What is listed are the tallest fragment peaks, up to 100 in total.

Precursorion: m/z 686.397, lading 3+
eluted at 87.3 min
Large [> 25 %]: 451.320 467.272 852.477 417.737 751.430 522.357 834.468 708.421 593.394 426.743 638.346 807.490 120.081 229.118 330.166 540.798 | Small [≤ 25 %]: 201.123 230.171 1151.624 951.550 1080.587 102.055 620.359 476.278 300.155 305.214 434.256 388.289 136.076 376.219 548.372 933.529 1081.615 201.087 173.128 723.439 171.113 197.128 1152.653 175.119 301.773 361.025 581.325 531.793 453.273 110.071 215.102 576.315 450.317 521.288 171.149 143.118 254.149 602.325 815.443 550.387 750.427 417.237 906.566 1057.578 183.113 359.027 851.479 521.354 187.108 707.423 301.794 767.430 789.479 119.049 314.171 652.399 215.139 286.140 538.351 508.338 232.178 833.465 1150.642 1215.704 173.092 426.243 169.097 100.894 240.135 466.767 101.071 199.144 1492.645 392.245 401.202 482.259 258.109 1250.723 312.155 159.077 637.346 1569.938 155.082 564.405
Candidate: (tmtpro)-EFGITVEAVVDAAK(tmtpro)
P(correct): 99%
Modifications: a TMTpro tag on the N-terminus and a TMTpro tag on K14; Molecular formula: C81[13C]14H155N17[15N]4O28; Matched intensity: 62%; Bond coverage: 13 of 13; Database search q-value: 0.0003; Precursor neutral mass: 2056.169 Da; Stretches of unproven order: none
Matched peaks: y1 = 451.32, y2 = 522.36, y3 = 593.39, y4 = 708.42, y5 = 807.49, y6 = 906.57, b1 = 434.26, b2 = 581.33, b3 = 638.35, b4 = 751.43, b5 = 852.48, b6 = 951.55, b7 = 1080.59, b8 = 1151.62, y5-H2O = 789.48, b5-H2O = 834.47, b6-H2O = 933.53, a4 = 723.44, int(GI-CO) = 143.12, int(GI) = 171.11, int(VV-CO) = 171.15, int(EA-CO) = 173.09, int(TV-CO) = 173.13, int(TV-H2O) = 183.11, int(VD-CO) = 187.11, int(IT-H2O) = 197.13, int(VV) = 199.14, int(EA) = 201.09, int(TV) = 201.12, int(VD) = 215.10, int(IT) = 215.14, int(VE) = 229.12, int(DAA) = 258.11, int(VDA) = 286.14, int(VEA) = 300.16, int(TVE-H2O) = 312.16, int(VVD) = 314.17, int(TVE) = 330.17, int(TVEA) = 401.20, imm. E = 102.06, imm. F = 120.08, whole tag = 305.21

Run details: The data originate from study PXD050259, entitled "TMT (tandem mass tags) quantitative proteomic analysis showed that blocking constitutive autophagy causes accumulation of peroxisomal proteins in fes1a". Sample: Arabidopsis thaliana. The sample: material: seedlings; medium: MS solid medium. Proteolytic enzyme: trypsin. Instrument: Q Exactive HF; fragmentation: HCD.